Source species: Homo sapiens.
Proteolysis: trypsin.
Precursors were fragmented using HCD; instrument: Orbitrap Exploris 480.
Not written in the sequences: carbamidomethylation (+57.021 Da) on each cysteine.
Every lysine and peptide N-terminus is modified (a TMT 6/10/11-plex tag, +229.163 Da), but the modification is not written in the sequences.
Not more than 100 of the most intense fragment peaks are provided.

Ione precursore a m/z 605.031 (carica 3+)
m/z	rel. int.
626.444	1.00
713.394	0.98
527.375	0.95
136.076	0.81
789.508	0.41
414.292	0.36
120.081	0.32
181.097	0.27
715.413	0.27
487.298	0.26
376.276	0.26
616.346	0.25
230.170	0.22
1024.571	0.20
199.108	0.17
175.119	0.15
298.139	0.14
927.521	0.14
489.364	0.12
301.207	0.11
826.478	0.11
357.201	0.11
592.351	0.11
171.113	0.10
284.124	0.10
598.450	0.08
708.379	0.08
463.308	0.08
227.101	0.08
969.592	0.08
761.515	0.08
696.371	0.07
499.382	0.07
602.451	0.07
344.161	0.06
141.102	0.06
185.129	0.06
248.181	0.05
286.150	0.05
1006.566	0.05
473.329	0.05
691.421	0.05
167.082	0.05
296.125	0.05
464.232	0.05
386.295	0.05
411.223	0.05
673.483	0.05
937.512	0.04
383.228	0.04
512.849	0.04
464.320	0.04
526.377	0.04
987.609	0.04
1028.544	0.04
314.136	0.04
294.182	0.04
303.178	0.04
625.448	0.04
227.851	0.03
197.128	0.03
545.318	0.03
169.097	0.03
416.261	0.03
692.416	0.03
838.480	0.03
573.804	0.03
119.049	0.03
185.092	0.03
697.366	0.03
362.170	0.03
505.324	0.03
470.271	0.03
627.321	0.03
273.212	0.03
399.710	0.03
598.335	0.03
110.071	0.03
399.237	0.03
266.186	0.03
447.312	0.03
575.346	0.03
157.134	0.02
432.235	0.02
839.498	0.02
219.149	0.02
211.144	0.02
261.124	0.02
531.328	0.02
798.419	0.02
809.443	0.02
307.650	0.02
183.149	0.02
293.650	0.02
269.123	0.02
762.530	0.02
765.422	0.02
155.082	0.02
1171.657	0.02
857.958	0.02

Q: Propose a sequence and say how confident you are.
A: ALLVYPTLPEALQR
Conf.: near certain

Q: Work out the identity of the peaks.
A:
ion	m/z
b4	626.44
y6	713.39
b3	527.38
Imm-Y	136.08
b5	789.51
b2	414.29
internal PT-H2O	181.10
y4	487.30
y5	616.35
tag ion	230.17
y9	1024.57
internal PT	199.11
y1	175.12
internal PEA	298.14
y8	927.52
b1	301.21
y7	826.48
y6^2	357.20
internal PT-CO	171.11
a4	598.45
internal PE	227.10
b7-H2O	969.59
a5	761.52
y6-NH3	696.37
a3	499.38
internal YPT-H2O	344.16
internal AL	185.13
y2-NH3	286.15
y9-H2O	1006.57
a2	386.30
internal LPEA	411.22
b7	987.61
y2	303.18
y3	416.26
internal YPT	362.17
y4-NH3	470.27
a1	273.21
y5-H2O	598.34
y3-NH3	399.24
internal AL-CO	157.13
internal LP	211.14
internal YP	261.12
internal LP-CO	183.15

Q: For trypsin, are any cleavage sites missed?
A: None present.